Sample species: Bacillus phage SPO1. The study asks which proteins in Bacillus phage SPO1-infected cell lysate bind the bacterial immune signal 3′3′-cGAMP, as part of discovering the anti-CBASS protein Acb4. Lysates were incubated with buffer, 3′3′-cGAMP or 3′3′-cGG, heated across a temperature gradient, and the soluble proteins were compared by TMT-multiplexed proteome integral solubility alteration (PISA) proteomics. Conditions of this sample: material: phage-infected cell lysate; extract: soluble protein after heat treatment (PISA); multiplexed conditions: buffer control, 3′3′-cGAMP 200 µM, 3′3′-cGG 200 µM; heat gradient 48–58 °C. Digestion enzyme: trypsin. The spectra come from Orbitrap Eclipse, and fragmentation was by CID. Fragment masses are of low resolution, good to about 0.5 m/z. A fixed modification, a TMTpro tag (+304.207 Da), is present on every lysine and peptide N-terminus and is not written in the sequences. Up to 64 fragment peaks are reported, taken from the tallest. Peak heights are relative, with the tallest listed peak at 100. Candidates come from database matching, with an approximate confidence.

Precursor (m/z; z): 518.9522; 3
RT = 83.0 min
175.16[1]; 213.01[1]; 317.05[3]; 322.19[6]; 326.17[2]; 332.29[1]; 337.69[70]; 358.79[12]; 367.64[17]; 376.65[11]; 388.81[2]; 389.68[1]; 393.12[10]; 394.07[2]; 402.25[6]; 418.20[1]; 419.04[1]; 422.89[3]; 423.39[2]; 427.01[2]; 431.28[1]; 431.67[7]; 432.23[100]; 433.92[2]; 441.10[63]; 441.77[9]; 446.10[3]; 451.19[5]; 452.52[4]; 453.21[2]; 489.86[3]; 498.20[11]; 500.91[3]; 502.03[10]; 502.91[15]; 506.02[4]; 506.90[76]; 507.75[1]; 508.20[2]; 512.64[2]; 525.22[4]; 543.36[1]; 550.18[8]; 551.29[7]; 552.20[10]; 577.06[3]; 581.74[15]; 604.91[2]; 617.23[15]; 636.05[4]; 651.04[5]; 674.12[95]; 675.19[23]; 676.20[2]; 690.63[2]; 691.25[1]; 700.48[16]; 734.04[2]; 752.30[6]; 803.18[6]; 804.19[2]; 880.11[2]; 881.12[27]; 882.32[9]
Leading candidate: SGTTTEPAIAFR - 0.99
Molecular formula: C62[13C]7H112N16[15N]2O22; Theoretical neutral mass: 1553.8374 Da; Error: -1.7 ppm; Intensity explained: 69%; Bond coverage: 9 of 11; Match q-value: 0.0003; Observed mass: 1553.835 Da; Stretches of unproven order: S1-T3
Peak identities: {"y2": 322.19, "y6²⁺": 337.69, "b5²⁺": 376.65, "y3": 393.12, "y3 isotope": 394.07, "y7²⁺": 402.25, "b6-H2O²⁺": 432.23, "b6²⁺": 441.10, "y8²⁺": 452.52, "b7²⁺": 489.86, "y9²⁺": 502.91, "y4": 506.02, "b8²⁺": 525.22, "b3": 550.18, "y5": 577.06, "b9²⁺": 581.74, "b10²⁺": 617.23, "b4": 651.04, "y6": 674.12, "y6 isotope": 675.19, "b11²⁺": 690.63, "b5": 752.30, "y7": 803.18, "y7 isotope": 804.19, "b6": 881.12, "b6 isotope": 882.32}